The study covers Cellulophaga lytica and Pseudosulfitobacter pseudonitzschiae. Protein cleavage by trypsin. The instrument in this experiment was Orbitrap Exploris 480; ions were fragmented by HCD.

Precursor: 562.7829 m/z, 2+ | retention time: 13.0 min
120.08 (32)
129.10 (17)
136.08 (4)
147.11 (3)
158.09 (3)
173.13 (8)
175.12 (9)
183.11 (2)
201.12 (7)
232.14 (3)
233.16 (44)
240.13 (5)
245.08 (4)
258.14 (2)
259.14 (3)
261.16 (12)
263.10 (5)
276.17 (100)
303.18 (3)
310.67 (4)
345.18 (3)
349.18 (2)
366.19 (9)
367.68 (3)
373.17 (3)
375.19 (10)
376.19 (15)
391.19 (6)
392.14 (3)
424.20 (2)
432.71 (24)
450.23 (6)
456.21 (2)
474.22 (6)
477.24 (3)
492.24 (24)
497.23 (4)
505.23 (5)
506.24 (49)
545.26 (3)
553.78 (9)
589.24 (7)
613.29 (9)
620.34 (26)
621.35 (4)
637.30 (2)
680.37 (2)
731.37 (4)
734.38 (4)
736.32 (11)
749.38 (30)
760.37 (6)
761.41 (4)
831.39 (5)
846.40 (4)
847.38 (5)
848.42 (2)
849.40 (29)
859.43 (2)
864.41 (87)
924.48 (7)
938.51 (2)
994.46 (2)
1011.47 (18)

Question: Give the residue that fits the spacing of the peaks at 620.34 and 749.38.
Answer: Taking the difference yields 129.04, in agreement with glutamate (E), residue mass 129.04.

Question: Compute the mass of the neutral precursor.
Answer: Taking the proton mass 1.00728 off the m/z and then multiplying by 2 gives 1123.551 Da.

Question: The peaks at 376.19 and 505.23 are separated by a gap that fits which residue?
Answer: Subtraction gives 129.04, which matches the residue mass of glutamate (E) (129.04).

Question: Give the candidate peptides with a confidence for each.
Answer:
1. LFDEKTDTR	secure, 99%

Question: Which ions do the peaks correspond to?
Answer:
* 276.17 = y2+
* 864.41 = y7+
* 506.24 = y8++
* 233.16 = a2+
* 120.08 = immonium F
* 749.38 = y6+
* 849.40 = b7+
* 620.34 = y5+
* 492.24 = y4+
* 432.71 = y7++
* 1011.47 = y8+
* 376.19 = b3+
* 261.16 = b2+
* 375.19 = y6++
* 553.78 = precursor-H2O++
* 366.19 = y6-H2O++
* 175.12 = y1+
* 474.22 = internal DEKT
* 391.19 = y3+
* 263.10 = internal FD
* 847.38 = y7-NH3+
* 240.13 = internal EK-H2O
* 505.23 = b4+
* 831.39 = b7-H2O+
* 497.23 = y8-H2O++
* 846.40 = y7-H2O+
* 245.08 = internal DE
* 731.37 = y6-H2O+
* 310.67 = y5++
* 734.38 = b6+
* 477.24 = a4+
* 158.09 = y1-NH3+
* 345.18 = internal KTD
* 259.14 = y2-NH3+
* 373.17 = internal DEK
* 258.14 = internal EK
Probable second peptide in the scan: EVNKNKDVFYTSSR (3+, m/z 562.95): y3+ 349.18, y4+ 450.23, y5+ 613.29, y6+ 760.37, y7+ 859.43